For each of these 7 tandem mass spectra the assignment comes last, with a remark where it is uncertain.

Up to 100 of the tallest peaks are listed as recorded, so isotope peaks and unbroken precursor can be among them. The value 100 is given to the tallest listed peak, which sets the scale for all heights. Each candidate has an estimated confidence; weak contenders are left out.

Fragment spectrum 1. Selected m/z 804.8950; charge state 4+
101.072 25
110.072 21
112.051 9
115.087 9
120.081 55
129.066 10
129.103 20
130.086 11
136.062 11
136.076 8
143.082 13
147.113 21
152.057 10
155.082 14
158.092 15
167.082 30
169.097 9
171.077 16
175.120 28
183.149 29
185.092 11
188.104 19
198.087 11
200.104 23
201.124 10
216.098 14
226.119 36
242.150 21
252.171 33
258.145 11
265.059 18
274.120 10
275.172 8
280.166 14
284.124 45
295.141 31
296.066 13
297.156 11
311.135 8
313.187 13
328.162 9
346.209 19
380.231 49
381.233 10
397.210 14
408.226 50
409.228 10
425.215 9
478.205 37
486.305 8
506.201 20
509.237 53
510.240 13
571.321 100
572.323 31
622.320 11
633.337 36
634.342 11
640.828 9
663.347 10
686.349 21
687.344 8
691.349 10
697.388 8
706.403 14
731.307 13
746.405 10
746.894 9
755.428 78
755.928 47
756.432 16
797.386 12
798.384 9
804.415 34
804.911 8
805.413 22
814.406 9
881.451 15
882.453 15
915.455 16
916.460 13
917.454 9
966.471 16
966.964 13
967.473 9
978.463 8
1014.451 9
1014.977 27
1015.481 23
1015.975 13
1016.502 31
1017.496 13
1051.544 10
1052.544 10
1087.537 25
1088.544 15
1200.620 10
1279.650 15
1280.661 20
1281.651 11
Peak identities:
m/z 147.113: y1+
m/z 275.172: y2+
m/z 346.209: y3+
m/z 571.321: y5+
m/z 686.349: y6+
m/z 814.406: y7+
m/z 915.455: y8+
m/z 1016.502: y9+
m/z 1087.537: y10+
m/z 1200.620: y11+
m/z 129.066: b2+
m/z 296.066: b3+
m/z 506.201: b5+
m/z 731.307: b8+
m/z 129.103: y1-H2O+
m/z 130.086: y1-NH3+
m/z 258.145: y2-NH3+
m/z 797.386: y7-NH3+
m/z 198.087: b3-H3PO4+
m/z 295.141: b4-H3PO4+
m/z 408.226: b5-H3PO4+
m/z 633.337: b8-H3PO4+
m/z 101.072: a2+
m/z 478.205: a5+
m/z 216.098: int(SAG)
m/z 226.119: int(PGA)
m/z 284.124: int(PAD)
m/z 297.156: int(PQA)
m/z 313.187: int(LQA)
m/z 328.162: int(QAQ)
m/z 397.210: int(PADL)
m/z 425.215: int(PQAQ)
m/z 509.237: int(PGAPAD)
m/z 120.081: immonium F
m/z 409.228: b5-H3PO4+ isotope
m/z 510.240: int(PGAPAD) isotope
m/z 572.323: y5+ isotope
m/z 634.342: b8-H3PO4+ isotope
m/z 798.384: y7-NH3+ isotope
m/z 916.460: y8+ isotope
m/z 1088.544: y10+ isotope
Peptide: GAS[+79.9663]PIPGAPADLSAGSFLQAQLATTQDPQAQK
Certainty: 0.90
Mods: phosphorylation on S3 | Chemical formula: C136H219N38O50P | Mass error: +0.3 ppm | Precursor neutral mass: 3215.551 Da

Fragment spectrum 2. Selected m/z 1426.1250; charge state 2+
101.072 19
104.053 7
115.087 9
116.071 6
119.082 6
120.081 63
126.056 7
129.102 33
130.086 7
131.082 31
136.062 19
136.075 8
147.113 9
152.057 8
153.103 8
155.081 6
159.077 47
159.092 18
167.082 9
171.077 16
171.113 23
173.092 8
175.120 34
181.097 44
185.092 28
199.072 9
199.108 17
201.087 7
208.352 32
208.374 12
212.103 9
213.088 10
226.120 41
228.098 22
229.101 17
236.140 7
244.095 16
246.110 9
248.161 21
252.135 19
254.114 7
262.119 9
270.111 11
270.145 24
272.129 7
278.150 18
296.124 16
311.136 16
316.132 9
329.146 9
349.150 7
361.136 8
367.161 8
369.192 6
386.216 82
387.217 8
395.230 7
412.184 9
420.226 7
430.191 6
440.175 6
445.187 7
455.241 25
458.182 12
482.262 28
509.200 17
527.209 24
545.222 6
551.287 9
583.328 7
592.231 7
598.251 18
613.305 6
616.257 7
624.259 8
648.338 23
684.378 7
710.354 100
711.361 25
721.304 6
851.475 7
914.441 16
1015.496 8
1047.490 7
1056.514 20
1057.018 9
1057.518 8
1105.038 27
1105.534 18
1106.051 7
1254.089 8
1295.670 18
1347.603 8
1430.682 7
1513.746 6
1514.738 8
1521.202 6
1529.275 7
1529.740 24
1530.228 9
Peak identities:
m/z 147.113: y1+
m/z 248.161: y2+
m/z 395.230: y3+
m/z 482.262: y4+
m/z 613.305: y5+
m/z 710.354: y6+
m/z 914.441: y8+
m/z 1015.496: y9+
m/z 1347.603: y12+
m/z 1056.514: y19++
m/z 1105.038: y20++
m/z 246.110: b3+
m/z 361.136: b4+
m/z 129.102: y1-H2O+
m/z 130.086: y1-NH3+
m/z 228.098: b3-H2O+
m/z 545.222: b6-H3PO4+
m/z 316.132: int(PMS)
m/z 420.226: int(PPPQ)
m/z 551.287: int(PPQLD)
m/z 648.338: int(PPPQLD)
m/z 101.072: immonium Q
m/z 104.053: immonium M
m/z 120.081: immonium F
m/z 711.361: y6+ isotope
m/z 1057.018: y19++ isotope
m/z 1057.518: y19++ 2nd isotope
m/z 1105.534: y20++ isotope
Peptide: SSADTT[+79.9663]PPPQLDTLSNMTGFPMSFTK
Certainty: 0.80
Runners-up: SSADT[+79.9663]TPPPQLDTLSNMTGFPMSFTK, probability 0.15
The doubt is over which residue is modified.
Precursor neutral mass: 2850.235 Da

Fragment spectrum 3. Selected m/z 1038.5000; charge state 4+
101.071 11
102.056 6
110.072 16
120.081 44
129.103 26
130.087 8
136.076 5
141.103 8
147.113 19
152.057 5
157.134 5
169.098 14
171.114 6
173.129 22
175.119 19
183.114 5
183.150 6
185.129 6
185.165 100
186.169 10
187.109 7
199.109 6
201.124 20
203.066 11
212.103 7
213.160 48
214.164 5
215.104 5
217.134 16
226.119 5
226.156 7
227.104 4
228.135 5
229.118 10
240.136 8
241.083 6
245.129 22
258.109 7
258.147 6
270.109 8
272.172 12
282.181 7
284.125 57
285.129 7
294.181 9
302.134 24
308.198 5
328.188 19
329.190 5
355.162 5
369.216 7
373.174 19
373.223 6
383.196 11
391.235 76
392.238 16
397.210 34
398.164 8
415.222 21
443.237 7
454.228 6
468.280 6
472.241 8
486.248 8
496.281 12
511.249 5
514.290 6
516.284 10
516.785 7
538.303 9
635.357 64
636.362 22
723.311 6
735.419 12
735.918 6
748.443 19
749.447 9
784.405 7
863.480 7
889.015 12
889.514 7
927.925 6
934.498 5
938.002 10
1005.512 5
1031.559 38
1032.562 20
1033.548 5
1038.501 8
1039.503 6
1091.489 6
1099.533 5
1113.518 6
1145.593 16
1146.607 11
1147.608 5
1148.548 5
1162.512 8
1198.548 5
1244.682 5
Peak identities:
m/z 147.113: y1+
m/z 294.181: y2+
m/z 391.235: y3+
m/z 538.303: y4+
m/z 635.357: y5+
m/z 748.443: y6+
m/z 863.480: y7+
m/z 934.498: y8+
m/z 1031.559: y9+
m/z 516.284: y9++
m/z 1145.593: y10+
m/z 1244.682: y11+
m/z 213.160: b2+
m/z 328.188: b3+
m/z 415.222: b4+
m/z 514.290: b5+
m/z 1099.533: b12+
m/z 1091.489: b22++
m/z 129.103: y1-H2O+
m/z 130.087: y1-NH3+
m/z 373.223: y3-H2O+
m/z 397.210: b4-H2O+
m/z 496.281: b5-H2O+
m/z 185.165: a2+
m/z 1038.501: p++++
m/z 141.103: int(AP-CO)
m/z 169.098: int(AP)
m/z 171.114: int(VA)
m/z 187.109: int(SV)
m/z 201.124: int(EV-CO)
m/z 203.066: int(DS)
m/z 212.103: int(NP)
m/z 215.104: int(VD)
m/z 217.134: int(PF-CO)
m/z 226.119: int(APG)
m/z 228.135: int(LGG)
m/z 229.118: int(EV)
m/z 240.136: int(SVA-H2O)
m/z 245.129: int(PF)
m/z 258.109: int(QE)
m/z 258.147: int(SVA)
m/z 270.109: int(PGD)
m/z 284.125: int(PAD)
m/z 302.134: int(VDS)
m/z 373.174: int(DSVA)
m/z 101.071: immonium Q
m/z 102.056: immonium E
m/z 110.072: immonium H
m/z 120.081: immonium F
m/z 186.169: a2+ isotope
m/z 214.164: b2+ isotope
m/z 285.129: int(PAD) isotope
m/z 329.190: b3+ isotope
m/z 392.238: y3+ isotope
m/z 516.785: y9++ isotope
m/z 636.362: y5+ isotope
m/z 749.447: y6+ isotope
m/z 1032.562: y9+ isotope
Peptide: IVDSVAPGDSASHAGIES[+79.9663]PSHSQLGGIQEVNPADIPFPFK
Certainty: 0.65
Runners-up: IVDSVAPGDSASHAGIESPS[+79.9663]HSQLGGIQEVNPADIPFPFK, probability 0.10; IVDSVAPGDSASHAGIESPSHS[+79.9663]QLGGIQEVNPADIPFPFK, probability 0.05; other, probability 0.20
The doubt is over which residue is modified.
Precursor neutral mass: 4149.971 Da

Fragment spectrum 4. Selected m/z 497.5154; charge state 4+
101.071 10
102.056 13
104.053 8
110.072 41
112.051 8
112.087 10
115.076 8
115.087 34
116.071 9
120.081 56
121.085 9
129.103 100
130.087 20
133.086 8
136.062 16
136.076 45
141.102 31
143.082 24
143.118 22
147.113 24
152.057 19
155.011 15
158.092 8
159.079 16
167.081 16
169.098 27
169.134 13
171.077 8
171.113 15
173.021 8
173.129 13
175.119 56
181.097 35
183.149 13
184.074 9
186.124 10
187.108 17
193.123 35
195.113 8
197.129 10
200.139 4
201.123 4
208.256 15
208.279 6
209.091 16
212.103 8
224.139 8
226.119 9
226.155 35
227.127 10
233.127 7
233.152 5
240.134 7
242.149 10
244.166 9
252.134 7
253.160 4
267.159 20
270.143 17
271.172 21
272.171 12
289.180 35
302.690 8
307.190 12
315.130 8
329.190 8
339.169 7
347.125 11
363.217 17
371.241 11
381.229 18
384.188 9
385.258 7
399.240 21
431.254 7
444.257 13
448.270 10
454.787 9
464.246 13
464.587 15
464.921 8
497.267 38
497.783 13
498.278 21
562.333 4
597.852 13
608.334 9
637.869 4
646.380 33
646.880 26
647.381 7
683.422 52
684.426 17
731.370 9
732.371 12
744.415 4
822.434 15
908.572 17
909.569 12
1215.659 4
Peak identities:
m/z 175.119: y1+
m/z 371.241: y3+
m/z 186.124: y3++
m/z 683.422: y6+
m/z 908.572: y8+
m/z 454.787: y8++
m/z 562.333: y10++
m/z 597.852: y11++
m/z 646.380: y12++
m/z 431.254: y12+++
m/z 143.082: b2+
m/z 158.092: y1-NH3+
m/z 637.869: y12-NH3++
m/z 212.103: b3-H2O+
m/z 115.087: a2+
m/z 252.134: int(PAT-H2O)
m/z 270.143: int(PAT)
m/z 384.188: int(PATN)
m/z 112.087: immonium R-NH3
m/z 646.880: y12++ isotope
m/z 647.381: y12++ 2nd isotope
m/z 684.426: y6+ isotope
m/z 909.569: y8+ isotope
Peptide: AASTVS[+79.9663]VPATNPKPSKPVR
Certainty: 0.45
Runners-up: AAS[+79.9663]TVSVPATNPKPSKPVR, probability 0.35; AAST[+79.9663]VSVPATNPKPSKPVR, probability 0.15
The doubt is over which residue is modified.
Precursor neutral mass: 1986.032 Da

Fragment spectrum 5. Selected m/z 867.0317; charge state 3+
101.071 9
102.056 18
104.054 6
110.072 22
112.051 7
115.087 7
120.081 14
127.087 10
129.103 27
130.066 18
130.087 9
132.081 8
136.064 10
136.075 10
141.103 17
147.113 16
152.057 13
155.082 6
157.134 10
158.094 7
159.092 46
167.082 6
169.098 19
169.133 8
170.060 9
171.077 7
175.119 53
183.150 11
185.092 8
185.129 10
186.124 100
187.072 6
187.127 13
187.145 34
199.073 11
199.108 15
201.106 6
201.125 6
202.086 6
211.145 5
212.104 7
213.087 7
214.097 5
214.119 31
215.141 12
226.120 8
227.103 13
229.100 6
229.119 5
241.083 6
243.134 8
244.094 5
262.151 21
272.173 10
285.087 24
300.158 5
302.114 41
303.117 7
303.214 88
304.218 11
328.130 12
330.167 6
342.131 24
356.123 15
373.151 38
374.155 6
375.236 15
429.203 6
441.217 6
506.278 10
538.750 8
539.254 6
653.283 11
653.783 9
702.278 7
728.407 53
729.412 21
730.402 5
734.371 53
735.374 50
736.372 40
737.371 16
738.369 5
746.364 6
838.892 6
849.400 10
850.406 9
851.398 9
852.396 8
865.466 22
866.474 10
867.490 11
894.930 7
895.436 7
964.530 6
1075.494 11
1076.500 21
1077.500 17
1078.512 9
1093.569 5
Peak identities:
m/z 175.119: y1+
m/z 303.214: y2+
m/z 728.407: y6+
m/z 964.530: y8+
m/z 1093.569: y9+
m/z 302.114: b2+
m/z 373.151: b3+
m/z 158.094: y1-NH3+
m/z 746.364: y13-H3PO4++
m/z 300.158: int(DAL)
m/z 102.056: immonium E
m/z 110.072: immonium H
m/z 159.092: immonium W
m/z 303.117: b2+ isotope
m/z 304.218: y2+ isotope
m/z 374.155: b3+ isotope
m/z 729.412: y6+ isotope
Peptide: WDALELS[+79.9663]DDS[+79.9663]DVEVHPNVDKR
Certainty: 0.90
Mods: phosphorylation on S7 and phosphorylation on S10 | Chemical formula: C104H161N29O45P2 | Mass error: +2.2 ppm | Precursor neutral mass: 2598.073 Da

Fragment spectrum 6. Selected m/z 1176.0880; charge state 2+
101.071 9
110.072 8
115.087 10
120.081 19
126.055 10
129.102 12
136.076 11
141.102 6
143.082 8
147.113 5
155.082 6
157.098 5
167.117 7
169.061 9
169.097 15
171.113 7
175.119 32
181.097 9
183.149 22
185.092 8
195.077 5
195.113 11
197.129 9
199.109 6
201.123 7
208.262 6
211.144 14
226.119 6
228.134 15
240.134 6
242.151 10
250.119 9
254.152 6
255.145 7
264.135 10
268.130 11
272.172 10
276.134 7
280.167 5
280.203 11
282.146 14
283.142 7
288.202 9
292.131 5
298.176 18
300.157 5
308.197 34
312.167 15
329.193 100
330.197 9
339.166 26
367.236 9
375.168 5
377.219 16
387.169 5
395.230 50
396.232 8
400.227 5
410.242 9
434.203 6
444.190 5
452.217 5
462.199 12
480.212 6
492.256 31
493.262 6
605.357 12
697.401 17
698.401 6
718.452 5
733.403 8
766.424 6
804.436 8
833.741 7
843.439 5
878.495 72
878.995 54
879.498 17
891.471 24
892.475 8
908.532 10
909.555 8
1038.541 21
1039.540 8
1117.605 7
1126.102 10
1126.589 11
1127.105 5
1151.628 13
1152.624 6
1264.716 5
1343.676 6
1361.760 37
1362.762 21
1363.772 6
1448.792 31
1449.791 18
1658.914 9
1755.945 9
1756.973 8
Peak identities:
m/z 175.119: y1+
m/z 329.193: y3+
m/z 492.256: y4+
m/z 733.403: y6+
m/z 804.436: y7+
m/z 891.471: y8+
m/z 1038.541: y9+
m/z 1151.628: y10+
m/z 1264.716: y11+
m/z 1361.760: y12+
m/z 1448.792: y13+
m/z 1658.914: y15+
m/z 878.495: y16++
m/z 312.167: y3-NH3+
m/z 300.157: a3+
m/z 280.167: int(PIS-H2O)
m/z 298.176: int(PIS)
m/z 308.197: int(PPI)
m/z 395.230: int(PPIS)
m/z 434.203: int(FSAQ)
m/z 101.071: immonium Q
m/z 120.081: immonium F
m/z 136.076: immonium Y
m/z 330.197: y3+ isotope
m/z 396.232: int(PPIS) isotope
m/z 493.262: y4+ isotope
m/z 878.995: y16++ isotope
m/z 879.498: y16++ 2nd isotope
m/z 892.475: y8+ isotope
m/z 1039.540: y9+ isotope
m/z 1152.624: y10+ isotope
m/z 1362.762: y12+ isotope
m/z 1363.772: y12+ 2nd isotope
m/z 1449.791: y13+ isotope
Peptide: [+42.0106]-STPTS[+79.9663]PPISPLLFSAQLYPGR
Certainty: 0.45
Runners-up: [+42.0106]-ST[+79.9663]PTSPPISPLLFSAQLYPGR, probability 0.25; [+42.0106]-S[+79.9663]TPTSPPISPLLFSAQLYPGR, probability 0.20; [+42.0106]-STPT[+79.9663]SPPISPLLFSAQLYPGR, probability 0.05
The doubt is over which residue is modified.
Precursor neutral mass: 2350.161 Da

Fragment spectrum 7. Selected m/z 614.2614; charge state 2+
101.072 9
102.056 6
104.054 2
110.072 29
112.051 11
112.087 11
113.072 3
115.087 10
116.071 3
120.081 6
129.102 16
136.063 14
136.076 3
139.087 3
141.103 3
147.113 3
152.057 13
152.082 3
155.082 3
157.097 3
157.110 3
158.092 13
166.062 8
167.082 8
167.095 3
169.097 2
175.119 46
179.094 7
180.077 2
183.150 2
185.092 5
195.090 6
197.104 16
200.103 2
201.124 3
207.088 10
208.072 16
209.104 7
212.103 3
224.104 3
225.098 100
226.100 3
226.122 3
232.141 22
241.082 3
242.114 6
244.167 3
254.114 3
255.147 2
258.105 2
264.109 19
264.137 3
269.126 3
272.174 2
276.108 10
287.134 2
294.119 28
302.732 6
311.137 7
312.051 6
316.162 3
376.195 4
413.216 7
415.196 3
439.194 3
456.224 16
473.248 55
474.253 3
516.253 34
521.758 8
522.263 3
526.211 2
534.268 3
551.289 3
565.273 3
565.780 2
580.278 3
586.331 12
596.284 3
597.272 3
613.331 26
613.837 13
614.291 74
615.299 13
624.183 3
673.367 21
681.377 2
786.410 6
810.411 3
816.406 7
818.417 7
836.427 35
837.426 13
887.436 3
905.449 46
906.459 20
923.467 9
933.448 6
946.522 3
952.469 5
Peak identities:
m/z 175.119: y1+
m/z 232.141: y2+
m/z 376.195: y4+
m/z 473.248: y5+
m/z 586.331: y6+
m/z 673.367: y7+
m/z 836.427: y8+
m/z 225.098: b2+
m/z 157.110: y1-H2O+
m/z 158.092: y1-NH3+
m/z 456.224: y5-NH3+
m/z 818.417: y8-H2O+
m/z 905.449: y9-H3PO4+
m/z 521.758: y10-H3PO4++
m/z 207.088: b2-H2O+
m/z 294.119: b3-H3PO4+
m/z 624.183: b5-H2O+
m/z 197.104: a2+
m/z 565.273: p-H3PO4++
m/z 155.082: int(PG)
m/z 201.124: int(SL)
m/z 224.104: int(PGS-H2O)
m/z 242.114: int(PGS)
m/z 110.072: immonium H
m/z 112.087: immonium R-NH3
m/z 136.076: immonium Y
m/z 226.100: b2+ isotope
m/z 474.253: y5+ isotope
m/z 522.263: y10-H3PO4++ isotope
m/z 565.780: p-H3PO4++ isotope
m/z 837.426: y8+ isotope
m/z 906.459: y9-H3PO4+ isotope
Peptide: SHS[+79.9663]YSLPGSGR
Certainty: 0.99
Mods: phosphorylation on S3 | Chemical formula: C48H75N16O20P | Mass error: +0.1 ppm | Precursor neutral mass: 1226.508 Da

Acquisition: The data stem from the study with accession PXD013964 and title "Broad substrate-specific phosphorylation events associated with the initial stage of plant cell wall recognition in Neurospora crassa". Sample organism: Neurospora crassa. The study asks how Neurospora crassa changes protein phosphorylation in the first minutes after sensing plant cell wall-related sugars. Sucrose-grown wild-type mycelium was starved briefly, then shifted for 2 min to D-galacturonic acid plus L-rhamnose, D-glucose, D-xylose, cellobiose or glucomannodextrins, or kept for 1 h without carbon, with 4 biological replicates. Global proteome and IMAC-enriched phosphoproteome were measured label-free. Protease used: trypsin. Instrument: Q Exactive.